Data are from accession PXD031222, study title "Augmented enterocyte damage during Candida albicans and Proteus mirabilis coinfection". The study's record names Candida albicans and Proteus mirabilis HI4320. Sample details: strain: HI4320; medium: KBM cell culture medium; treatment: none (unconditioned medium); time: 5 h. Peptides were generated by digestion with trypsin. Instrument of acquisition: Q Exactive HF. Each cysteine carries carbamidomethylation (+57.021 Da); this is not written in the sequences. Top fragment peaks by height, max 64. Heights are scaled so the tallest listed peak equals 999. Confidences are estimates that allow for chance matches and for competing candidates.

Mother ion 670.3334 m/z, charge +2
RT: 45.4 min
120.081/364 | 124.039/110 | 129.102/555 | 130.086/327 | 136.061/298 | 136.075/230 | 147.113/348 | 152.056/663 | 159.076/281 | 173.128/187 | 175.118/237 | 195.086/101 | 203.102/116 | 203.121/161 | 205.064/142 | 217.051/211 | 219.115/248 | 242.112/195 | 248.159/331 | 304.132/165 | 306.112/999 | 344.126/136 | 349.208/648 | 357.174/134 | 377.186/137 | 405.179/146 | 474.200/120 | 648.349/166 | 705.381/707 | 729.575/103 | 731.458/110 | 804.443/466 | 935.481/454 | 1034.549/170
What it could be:
#1 TGM[Oxidation]VMVGGEITTK - high
Modifications: oxidation on M3
Monoisotopic mass: 1338.6523 Da
Error: -0.1 ppm
Matched intensity: 66%
Backbone bonds with an ion: 9 of 12
Protein: S-adenosylmethionine synthase (metK, B4F1A5)
Residues: 48-60
Organism: Proteus mirabilis
Observed mass: 1338.652 Da
Annotation: [(129.10, "y1-H2O"), (130.09, "y1-NH3"), (147.11, "y1"), (159.08, "b2"), (203.10, "int(TT)"), (205.06, "int(GM[Oxidation])"), (242.11, "b3-CH4SO"), (248.16, "y2"), (304.13, "int(GM[Oxidation]V)"), (306.11, "b3"), (349.21, "y3"), (357.17, "int(GGEI)"), (377.19, "a4"), (405.18, "b4"), (648.35, "y6"), (705.38, "y7"), (804.44, "y8"), (935.48, "y9"), (1034.55, "y10")]